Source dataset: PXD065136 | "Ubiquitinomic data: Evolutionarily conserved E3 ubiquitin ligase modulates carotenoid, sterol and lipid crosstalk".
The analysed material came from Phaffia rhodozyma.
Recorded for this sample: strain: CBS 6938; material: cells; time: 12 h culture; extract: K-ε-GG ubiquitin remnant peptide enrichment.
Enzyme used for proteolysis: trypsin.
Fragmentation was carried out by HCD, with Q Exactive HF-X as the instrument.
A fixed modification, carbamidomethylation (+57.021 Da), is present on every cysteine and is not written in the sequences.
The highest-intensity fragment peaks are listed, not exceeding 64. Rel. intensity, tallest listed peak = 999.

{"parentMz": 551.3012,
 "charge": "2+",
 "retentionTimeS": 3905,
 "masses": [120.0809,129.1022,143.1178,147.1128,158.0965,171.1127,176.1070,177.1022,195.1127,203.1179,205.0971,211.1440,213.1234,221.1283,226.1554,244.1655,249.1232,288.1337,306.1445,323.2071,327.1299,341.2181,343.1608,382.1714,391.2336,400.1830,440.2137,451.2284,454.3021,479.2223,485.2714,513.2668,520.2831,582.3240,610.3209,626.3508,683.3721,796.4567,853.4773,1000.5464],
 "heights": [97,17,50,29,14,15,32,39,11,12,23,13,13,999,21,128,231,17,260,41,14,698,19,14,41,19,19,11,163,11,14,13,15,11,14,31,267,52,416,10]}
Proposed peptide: TFGIGGDLPPK
Confidence: firm
Could also be: none
Molecular formula: C51H80N12O15
Theoretical neutral mass: 1100.5866 Da
Precursor error: +1.1 ppm
Explained intensity: 93%
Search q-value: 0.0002
Protein: 60S ribosomal protein L8 (A0A0F7SPL4)
Species: Phaffia rhodozyma
Precursor neutral mass: 1100.588 Da
Annotation: 120.0809 is F immonium | 129.1022 is y1-H2O | 143.1178 is GI-CO internal | 147.1128 is y1 | 171.1127 is GI internal | 177.1022 is FG-CO internal | 195.1127 is PP internal | 205.0971 is FG internal | 211.1440 is LP internal | 221.1283 is a2 | 226.1554 is y2-H2O | 244.1655 is y2 | 249.1232 is b2 | 288.1337 is b3-H2O | 306.1445 is b3 | 323.2071 is y3-H2O | 341.2181 is y3 | 343.1608 is IGGD internal | 454.3021 is y4 | 626.3508 is y6 | 683.3721 is y7 | 796.4567 is y8 | 853.4773 is y9 | 1000.5464 is y10